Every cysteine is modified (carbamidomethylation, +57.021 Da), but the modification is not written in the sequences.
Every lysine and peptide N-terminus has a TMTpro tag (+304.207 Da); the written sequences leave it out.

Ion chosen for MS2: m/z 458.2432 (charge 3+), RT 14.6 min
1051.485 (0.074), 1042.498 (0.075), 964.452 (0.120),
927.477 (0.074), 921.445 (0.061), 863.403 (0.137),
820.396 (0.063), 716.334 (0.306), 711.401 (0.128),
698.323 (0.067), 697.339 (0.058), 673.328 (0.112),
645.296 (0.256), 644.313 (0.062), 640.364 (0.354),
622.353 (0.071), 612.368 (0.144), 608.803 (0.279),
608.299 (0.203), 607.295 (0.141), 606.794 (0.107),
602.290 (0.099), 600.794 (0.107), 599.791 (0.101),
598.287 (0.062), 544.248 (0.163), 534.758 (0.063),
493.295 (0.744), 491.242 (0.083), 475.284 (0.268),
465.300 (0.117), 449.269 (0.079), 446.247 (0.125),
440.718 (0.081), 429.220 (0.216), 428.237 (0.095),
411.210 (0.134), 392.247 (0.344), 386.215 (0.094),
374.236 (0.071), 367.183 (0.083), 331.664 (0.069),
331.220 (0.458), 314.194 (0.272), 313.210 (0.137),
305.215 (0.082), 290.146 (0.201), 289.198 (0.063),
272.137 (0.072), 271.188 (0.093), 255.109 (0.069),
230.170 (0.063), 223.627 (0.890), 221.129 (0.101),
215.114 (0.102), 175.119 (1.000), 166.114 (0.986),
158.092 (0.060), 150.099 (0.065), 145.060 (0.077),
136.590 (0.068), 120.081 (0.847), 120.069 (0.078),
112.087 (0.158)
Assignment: STFATDDRR - almost certain
Calculated monoisotopic mass: 1371.7067 Da
Precursor error: +0.8 ppm
Share of listed intensity explained: 76%
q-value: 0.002
Taxon: Mus musculus
Precursor neutral mass: 1371.708 Da
Peaks accounted for: 175.119 [y1], 331.220 [y2], 166.114 [y2²⁺], 446.247 [y3], 223.627 [y3²⁺], 331.664 [y5²⁺], 367.183 [y6²⁺], 440.718 [y7²⁺], 491.242 [y8²⁺], 392.247 [b1], 493.295 [b2], 640.364 [b3], 711.401 [b4], 927.477 [b6], 1042.498 [b7], 158.092 [y1-NH3], 313.210 [y2-H2O], 314.194 [y2-NH3], 428.237 [y3-H2O], 429.220 [y3-NH3], 215.114 [y3-NH3²⁺], 544.248 [y4-NH3], 272.137 [y4-H2O²⁺], 644.313 [y5-H2O], 645.296 [y5-NH3], 716.334 [y6-NH3], 863.403 [y7-NH3], 964.452 [y8-NH3], 475.284 [b2-H2O], 622.353 [b3-H2O], 465.300 [a2], 612.368 [a3], 112.087 [R-NH3 immonium], 120.081 [F immonium], 305.215 [tag ion]

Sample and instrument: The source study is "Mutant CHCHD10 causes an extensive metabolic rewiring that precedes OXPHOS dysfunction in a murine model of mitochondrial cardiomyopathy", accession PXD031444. The analysed material came from Mus musculus. Recorded for this sample: material: heart. The enzyme used for digestion was trypsin. Which instrument and fragmentation? Orbitrap Fusion Lumos and HCD.